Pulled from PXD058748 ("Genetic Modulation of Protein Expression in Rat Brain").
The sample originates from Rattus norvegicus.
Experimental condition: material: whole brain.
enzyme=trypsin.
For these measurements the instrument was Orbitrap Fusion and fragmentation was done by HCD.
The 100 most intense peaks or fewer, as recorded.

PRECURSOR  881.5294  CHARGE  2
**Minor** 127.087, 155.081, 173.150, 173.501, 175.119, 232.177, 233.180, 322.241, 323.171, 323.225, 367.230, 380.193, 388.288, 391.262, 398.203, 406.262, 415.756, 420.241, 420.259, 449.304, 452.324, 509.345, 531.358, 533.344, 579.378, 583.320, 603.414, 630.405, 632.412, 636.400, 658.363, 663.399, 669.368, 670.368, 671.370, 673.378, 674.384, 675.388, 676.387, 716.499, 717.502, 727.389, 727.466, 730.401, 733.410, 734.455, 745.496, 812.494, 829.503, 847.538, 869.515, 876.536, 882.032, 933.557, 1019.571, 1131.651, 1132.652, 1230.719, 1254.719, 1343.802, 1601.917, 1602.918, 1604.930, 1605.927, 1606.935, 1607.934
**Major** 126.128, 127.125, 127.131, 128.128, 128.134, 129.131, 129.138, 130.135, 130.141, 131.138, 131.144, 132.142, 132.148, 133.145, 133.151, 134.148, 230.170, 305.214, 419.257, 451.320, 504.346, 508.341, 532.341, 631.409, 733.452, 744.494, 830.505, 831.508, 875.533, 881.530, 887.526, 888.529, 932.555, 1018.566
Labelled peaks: y1 +K(tmtpro) 451.320 | y2 +G 508.341 | y3 +A 579.378 | y4 +G 636.400 | y5 +P 733.452 | y6 +P 830.505 | y6²⁺ 415.756 | y7 +G 887.526 | y8 +M 1018.566 | y9 +L 1131.651 | y10 +V 1230.719 | y11 +I 1343.802 | b1 +(tmtpro)-N 419.257 | b2 +I 532.341 | b3 +V 631.409 | b4 +L 744.494 | b5 +M 875.533 | b6 +G 932.555 | b10 1254.719 | b4-NH3 727.466 | a1 391.262 | a2 504.346 | a3 603.414 | a4 716.499 | a5 847.538 | precursor²⁺ 881.530 | internal-GP-CO 127.087 | internal-GP 155.081 | internal-PPGA 323.171 | internal-PPGAG 380.193 | tag ion 305.214 | reporter ion 126.128 | reporter ion 127.125 | reporter ion 127.131 | reporter ion 128.128 | reporter ion 128.134 | reporter ion 129.131 | reporter ion 129.138 | reporter ion 130.135 | reporter ion 130.141 | reporter ion 131.138 | reporter ion 131.144 | reporter ion 132.142 | reporter ion 132.148 | reporter ion 133.145 | reporter ion 133.151 | reporter ion 134.148 | b1+i 420.259 | y1+i 452.324 | y2+i 509.345 | b2+i 533.344 | b3+i 632.412 | a4+i 717.502 | y5+i 734.455 | b4+i 745.496 | y6+i 831.508 | b5+i 876.536 | precursor²⁺+i 882.032 | y7+i 888.529 | b6+i 933.557 | y8+i 1019.571 | y9+i 1132.652
Possible identities: {"(tmtpro)-NIVLMGPPGAGK(tmtpro)": "near certain"}
Theoretical neutral mass: 1761.0468 Da | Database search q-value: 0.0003 | Species: Rattus norvegicus | Precursor neutral mass: 1761.044 Da